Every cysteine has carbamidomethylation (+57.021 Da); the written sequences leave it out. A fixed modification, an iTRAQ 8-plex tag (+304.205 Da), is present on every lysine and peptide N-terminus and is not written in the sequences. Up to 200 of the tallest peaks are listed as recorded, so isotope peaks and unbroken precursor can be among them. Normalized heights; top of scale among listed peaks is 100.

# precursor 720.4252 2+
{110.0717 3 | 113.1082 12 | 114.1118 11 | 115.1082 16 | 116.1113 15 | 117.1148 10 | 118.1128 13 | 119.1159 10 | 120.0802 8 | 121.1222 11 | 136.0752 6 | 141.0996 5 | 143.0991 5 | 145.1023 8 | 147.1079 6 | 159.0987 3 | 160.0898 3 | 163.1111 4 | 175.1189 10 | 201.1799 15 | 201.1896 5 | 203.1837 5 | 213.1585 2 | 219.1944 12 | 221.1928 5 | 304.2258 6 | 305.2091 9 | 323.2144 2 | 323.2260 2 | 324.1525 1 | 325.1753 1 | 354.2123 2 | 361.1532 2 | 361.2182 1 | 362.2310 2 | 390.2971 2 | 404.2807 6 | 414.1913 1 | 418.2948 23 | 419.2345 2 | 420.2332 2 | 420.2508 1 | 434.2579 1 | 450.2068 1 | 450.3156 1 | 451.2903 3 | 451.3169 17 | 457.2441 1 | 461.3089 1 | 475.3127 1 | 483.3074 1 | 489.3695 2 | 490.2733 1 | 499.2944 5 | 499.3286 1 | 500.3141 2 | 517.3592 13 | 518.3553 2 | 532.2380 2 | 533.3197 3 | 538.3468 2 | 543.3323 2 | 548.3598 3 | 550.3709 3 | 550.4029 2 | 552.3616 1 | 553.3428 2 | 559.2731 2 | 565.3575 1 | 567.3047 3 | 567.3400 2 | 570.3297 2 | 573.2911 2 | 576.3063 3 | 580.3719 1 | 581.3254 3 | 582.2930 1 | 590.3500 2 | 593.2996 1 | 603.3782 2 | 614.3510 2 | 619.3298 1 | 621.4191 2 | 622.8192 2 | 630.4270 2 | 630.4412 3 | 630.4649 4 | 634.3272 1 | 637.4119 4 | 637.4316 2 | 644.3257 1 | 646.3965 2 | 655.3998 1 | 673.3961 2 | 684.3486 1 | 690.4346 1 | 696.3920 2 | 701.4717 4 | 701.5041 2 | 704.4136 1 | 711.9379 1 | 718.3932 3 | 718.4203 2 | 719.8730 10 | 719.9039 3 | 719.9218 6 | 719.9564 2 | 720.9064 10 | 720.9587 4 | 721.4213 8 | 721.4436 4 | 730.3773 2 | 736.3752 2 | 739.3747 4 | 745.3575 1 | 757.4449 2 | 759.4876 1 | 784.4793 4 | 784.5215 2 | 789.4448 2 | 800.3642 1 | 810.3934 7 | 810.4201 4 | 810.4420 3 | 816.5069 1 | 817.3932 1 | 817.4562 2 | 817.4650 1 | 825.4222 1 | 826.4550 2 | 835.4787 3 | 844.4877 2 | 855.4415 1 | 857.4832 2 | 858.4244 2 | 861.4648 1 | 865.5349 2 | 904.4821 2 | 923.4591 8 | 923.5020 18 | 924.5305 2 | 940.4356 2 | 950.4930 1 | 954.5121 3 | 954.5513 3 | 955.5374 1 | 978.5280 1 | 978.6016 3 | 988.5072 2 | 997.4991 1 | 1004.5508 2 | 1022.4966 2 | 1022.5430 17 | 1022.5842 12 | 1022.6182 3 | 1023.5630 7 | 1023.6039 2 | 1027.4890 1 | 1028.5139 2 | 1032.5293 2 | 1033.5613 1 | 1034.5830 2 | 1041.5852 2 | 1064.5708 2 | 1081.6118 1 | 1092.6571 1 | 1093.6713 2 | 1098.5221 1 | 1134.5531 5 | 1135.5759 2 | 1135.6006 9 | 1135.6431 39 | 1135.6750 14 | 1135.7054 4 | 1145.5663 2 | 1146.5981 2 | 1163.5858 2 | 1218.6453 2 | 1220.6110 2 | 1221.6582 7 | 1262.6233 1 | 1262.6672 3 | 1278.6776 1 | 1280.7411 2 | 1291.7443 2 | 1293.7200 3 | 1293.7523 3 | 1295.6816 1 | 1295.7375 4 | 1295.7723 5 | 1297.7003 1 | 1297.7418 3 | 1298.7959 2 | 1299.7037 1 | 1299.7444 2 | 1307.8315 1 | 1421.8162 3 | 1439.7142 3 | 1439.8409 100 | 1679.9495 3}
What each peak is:
y1 +R 175.1189
y3 +VS 361.2182
y5 +NT 576.3063
y6 +Y 739.3747
y7 +A 810.4201
y8 +L 923.5020
y9 +V 1022.5430
b1 +L 418.2948
b2 +V 517.3592
b3 +L 630.4412
b4 +A 701.4717
b6 +YN 978.6016
y5-NH3 559.2731
y9-H2O 1004.5508
a1 390.2971
a2 489.3695
precursor 1439.8409
imm(Y) 136.0752
tag ion 305.2091
reporter 113.1082
reporter 114.1118
reporter 115.1082
reporter 116.1113
reporter 117.1148
reporter 118.1128
reporter 119.1159
reporter 121.1222
Peptide: LVLAYNTVSR, 99%
Elemental formula: C58[13C]7H110N17[15N]O18
Calculated mass: 1438.8451 Da
Bond coverage: 8 of 9
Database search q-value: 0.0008
Measured neutral mass: 1438.836 Da
Stretches of unproven order: V8-S9

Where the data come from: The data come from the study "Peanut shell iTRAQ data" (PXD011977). Taxonomy: Arachis hypogaea. Sample conditions: run type: fraction series; material: shell; extract: high-pH reversed-phase peptide fraction; itraq channels: mixed treatment conditions. Proteins were cut into peptides with trypsin. Spectra from TripleTOF 5600.